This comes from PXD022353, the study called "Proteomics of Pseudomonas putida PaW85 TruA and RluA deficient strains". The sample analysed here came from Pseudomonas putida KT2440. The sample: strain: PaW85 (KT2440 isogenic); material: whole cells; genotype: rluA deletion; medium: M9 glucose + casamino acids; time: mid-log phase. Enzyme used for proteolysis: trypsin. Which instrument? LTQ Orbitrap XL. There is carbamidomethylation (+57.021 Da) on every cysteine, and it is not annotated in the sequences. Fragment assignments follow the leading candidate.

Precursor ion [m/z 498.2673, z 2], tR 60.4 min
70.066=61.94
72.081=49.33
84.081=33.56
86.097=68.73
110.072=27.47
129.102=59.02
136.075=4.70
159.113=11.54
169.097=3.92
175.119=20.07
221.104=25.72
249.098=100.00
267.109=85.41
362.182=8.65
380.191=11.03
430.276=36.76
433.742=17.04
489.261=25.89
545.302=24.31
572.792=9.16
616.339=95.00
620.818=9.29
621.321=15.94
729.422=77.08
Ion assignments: 175.119 y1+, 430.276 y4+, 545.302 y5+, 616.339 y6+, 729.422 y7+, 433.742 y8++, 267.109 b2+, 380.191 b3+, 249.098 b2-H2O+, 362.182 b3-H2O+, 489.261 prec-H2O++, 86.097 Imm-L/I, 110.072 Imm-H
Sequence: EHIADALAR (very strong)
Error: +0.5 ppm | Intensity explained: 68% | From protein: UDP-N-acetylmuramoyl-L-alanyl-D-glutamate--2,6-diaminopimelate ligase (murE, Q88N81) | Protein positions: 47-55 | Neutral mass: 994.520 Da | Residues whose order the peaks leave open: A6-A8